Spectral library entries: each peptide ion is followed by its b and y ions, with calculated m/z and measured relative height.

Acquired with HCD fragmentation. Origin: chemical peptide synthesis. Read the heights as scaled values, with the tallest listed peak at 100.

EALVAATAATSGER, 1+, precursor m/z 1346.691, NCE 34
175.119 100 y1
201.087 15 b2
314.171 37 b3
413.239 21 b4
448.215 21 y4
484.277 25 b5
555.314 14 b6
656.361 14 b7
863.422 13 y9
1217.648 55 y13

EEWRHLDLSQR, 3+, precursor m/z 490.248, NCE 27
175.119 11 y1
259.092 11 b2
366.206 6 y6^2
369.670 17 b5^2
390.210 39 y3
426.212 17 b6^2
434.735 11 y7^2
483.725 50 b7^2
503.294 67 y4
512.786 17 y8^2
540.267 6 b8^2
601.273 11 b4
605.826 94 y9^2
618.321 100 y5
670.347 17 y10^2
731.405 22 y6
738.332 28 b5

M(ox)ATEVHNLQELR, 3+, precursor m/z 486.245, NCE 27
175.119 14 y1
219.080 38 b2
273.156 2 y4^2
288.203 49 y2
320.127 3 b3
329.698 4 y5^2
343.152 6 b6^2
386.719 4 y6^2
400.174 8 b7^2
417.246 34 y3
449.170 3 b4
455.249 59 y7^2
456.716 2 b8^2
504.783 52 y8^2
520.745 1 b9^2
545.304 55 y4
548.238 3 b5
569.304 22 y9^2
619.828 100 y10^2
655.347 47 y11^2
658.388 30 y5
772.431 42 y6
909.490 11 y7
1008.559 3 y8

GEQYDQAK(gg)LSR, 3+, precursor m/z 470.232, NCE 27
175.119 16 y1
187.071 73 b2
262.151 56 y2
309.190 25 y4^2
315.130 22 b3
344.709 22 y5^2
375.235 100 y3
408.738 13 y6^2
466.251 21 y7^2
478.193 5 b4
547.783 36 y8^2
593.220 2 b5
611.812 11 y9^2
617.373 36 y4
688.410 29 y5
721.279 1 b6
792.316 1 b7
816.469 10 y6
931.496 16 y7
1094.559 2 y8

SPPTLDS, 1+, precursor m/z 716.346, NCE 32
185.092 82 b2
221.077 5 y2
282.145 24 b3
383.193 48 b4
496.277 38 b5
532.261 53 y5
611.304 38 b6
629.314 100 y6

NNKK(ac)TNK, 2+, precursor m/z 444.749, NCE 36
147.113 100 y1
229.093 15 b2
261.156 37 y2
330.706 6 y5^2
357.188 10 b3
362.203 50 y3
387.727 34 y6^2
527.294 11 b4
532.309 89 y4
628.341 5 b5
660.404 45 y5
774.447 18 y6